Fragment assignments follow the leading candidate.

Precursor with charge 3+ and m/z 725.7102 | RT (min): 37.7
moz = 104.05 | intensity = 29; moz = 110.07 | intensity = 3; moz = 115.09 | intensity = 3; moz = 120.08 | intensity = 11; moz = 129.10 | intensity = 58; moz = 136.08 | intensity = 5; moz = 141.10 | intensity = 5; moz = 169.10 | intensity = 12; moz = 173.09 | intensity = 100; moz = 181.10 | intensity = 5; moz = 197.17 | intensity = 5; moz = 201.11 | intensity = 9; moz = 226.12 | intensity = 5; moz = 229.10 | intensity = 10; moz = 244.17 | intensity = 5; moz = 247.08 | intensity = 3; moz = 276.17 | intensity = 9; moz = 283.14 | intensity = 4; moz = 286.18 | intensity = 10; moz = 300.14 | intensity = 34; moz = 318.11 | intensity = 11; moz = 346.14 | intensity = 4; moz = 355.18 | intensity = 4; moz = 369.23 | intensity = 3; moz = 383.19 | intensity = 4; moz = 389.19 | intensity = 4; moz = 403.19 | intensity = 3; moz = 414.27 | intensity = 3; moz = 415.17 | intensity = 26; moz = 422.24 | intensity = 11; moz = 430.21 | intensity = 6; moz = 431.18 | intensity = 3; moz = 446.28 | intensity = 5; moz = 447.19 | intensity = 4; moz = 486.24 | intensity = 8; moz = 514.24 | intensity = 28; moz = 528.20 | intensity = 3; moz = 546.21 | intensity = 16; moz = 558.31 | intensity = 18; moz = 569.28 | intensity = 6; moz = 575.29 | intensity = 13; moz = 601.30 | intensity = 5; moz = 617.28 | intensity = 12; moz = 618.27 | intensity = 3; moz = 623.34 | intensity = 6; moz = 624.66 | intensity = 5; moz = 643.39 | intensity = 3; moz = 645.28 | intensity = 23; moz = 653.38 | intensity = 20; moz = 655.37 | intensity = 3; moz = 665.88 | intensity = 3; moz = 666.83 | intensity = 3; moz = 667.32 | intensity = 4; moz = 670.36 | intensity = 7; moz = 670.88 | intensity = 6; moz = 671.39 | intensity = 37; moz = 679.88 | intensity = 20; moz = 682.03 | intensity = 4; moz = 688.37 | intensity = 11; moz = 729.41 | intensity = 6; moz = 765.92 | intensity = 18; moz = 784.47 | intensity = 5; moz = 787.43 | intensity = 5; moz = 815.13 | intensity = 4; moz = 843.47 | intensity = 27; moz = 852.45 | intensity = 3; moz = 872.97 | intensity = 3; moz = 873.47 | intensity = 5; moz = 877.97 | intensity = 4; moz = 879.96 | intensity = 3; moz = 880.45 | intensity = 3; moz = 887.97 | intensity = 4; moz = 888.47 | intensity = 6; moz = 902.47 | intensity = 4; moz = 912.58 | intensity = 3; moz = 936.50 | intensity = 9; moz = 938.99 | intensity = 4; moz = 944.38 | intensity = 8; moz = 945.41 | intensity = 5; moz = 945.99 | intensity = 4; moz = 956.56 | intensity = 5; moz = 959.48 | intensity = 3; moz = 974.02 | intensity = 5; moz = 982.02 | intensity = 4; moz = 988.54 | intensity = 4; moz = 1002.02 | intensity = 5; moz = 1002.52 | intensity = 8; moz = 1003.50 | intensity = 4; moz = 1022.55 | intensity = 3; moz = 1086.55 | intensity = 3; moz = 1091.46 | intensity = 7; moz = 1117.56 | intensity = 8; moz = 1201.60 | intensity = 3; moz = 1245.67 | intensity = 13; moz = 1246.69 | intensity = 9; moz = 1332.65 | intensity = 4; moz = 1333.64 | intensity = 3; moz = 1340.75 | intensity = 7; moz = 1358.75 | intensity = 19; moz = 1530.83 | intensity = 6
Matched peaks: y2 +PG at 173.09 | y3 +L at 286.18 | y4 +K at 414.27 | y8 at 843.47 | y8^2 at 422.24 | y9 +L at 956.56 | y14 at 1530.83 | y14^2 at 765.92 | y16^2 +DV at 872.97 | y18^2 +AM at 974.02 | y19^2 +P at 1022.55 | y19^3 at 682.03 | b2 +MP at 229.10 | b3 +A at 300.14 | b4 +M at 431.18 | b5 +D at 546.21 | b6 +V at 645.28 | b9 +PSD at 944.38 | b10 +F at 1091.46 | b12 +KL at 1332.65 | b12^2 at 666.83 | b18^2 at 1002.02 | b5-H2O at 528.20 | a2 at 201.11 | a4 at 403.19 | a6 at 617.28 | internal-PQG at 283.14 | internal-AMD at 318.11 | internal-PAMD at 415.17 | internal-PQGF at 430.21 | internal-GFKL at 446.28 | internal-PSDF at 447.19 | internal-PAMDV at 514.24 | internal-PQGFK at 558.31 | internal-PSDFK at 575.29 | internal-PQGFKL at 671.39 | internal-PSDFKL at 688.37 | immonium M at 104.05 | immonium F at 120.08 | y16^2 M+1 at 873.47 | b18^2 M+1 at 1002.52
Possible peptides:
- MPAMDVPSDFKLPQGFKLPG (prob. 99%)
Modifications: none; Chemical formula: C100H155N23O27S2; Calculated mass: 2174.0904 Da; Explained intensity: 59%; Backbone bonds with an ion: 13 of 19; Protein match: Control of competence regulator ComK, YlbF/YmcA (DEACI_0144, A0A8S0W1L7); Species: Acididesulfobacillus acetoxydans; Observed mass: 2174.109 Da; Order not shown by the fragments: P7-D9, P13-F16, P19-G20

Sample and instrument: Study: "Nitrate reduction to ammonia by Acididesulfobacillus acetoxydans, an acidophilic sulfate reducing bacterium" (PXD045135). Sample species: Acididesulfobacillus acetoxydans. Conditions of this sample: strain: DSM 29876; material: cells; medium: anoxic basal medium with glycerol and yeast extract; time: mid-exponential phase; treatment: nitrate as electron acceptor (20 mM nitrate). Proteolysis: trypsin. Fragmentation by HCD; spectra measured on Orbitrap Exploris 480.